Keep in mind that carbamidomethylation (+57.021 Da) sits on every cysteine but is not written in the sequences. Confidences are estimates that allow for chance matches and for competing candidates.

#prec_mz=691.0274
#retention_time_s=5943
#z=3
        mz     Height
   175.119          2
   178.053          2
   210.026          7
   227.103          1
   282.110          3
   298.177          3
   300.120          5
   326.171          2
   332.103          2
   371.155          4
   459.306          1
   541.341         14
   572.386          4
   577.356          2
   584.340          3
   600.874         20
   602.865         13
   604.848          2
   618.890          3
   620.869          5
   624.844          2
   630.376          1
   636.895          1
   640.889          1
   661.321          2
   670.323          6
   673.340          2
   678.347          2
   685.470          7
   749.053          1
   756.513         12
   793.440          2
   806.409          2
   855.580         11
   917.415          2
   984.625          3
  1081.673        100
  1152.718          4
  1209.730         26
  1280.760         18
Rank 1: [+42.0106]-SSTACNGAAGAPEVAILKGVR - 0.99
Modifications: acetylation on the N-terminus
Chemical formula: C86H147N27O30S
Precursor error: +3.7 ppm
Intensity explained: 72%
Bond coverage: 11 of 20
Organism: Chlamydomonas reinhardtii
Observed mass: 2070.060 Da
Stretches of unproven order: S1-A8, K18-V20
Explained peaks:
  175.119 y1
  227.103 int. PE
  300.120 b3-H2O
  326.171 int. PEV
  332.103 int. CNG
  371.155 b4-H2O
  459.306 y4
  541.341 y10^2
  572.386 y5
  640.889 y13^2
  685.470 y6
  756.513 y7
  855.580 y8
  984.625 y9
  1081.673 y10
  1152.718 y11
  1209.730 y12
  1280.760 y13

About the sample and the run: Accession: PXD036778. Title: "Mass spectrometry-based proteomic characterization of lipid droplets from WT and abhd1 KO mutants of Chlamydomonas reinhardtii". The sample was obtained from Chlamydomonas reinhardtii. Sample conditions: material: isolated lipid droplets; treatment: nitrogen starvation; genotype: wild type. The peptides result from digestion with trypsin. Mass spectrometer used: Q Exactive HF.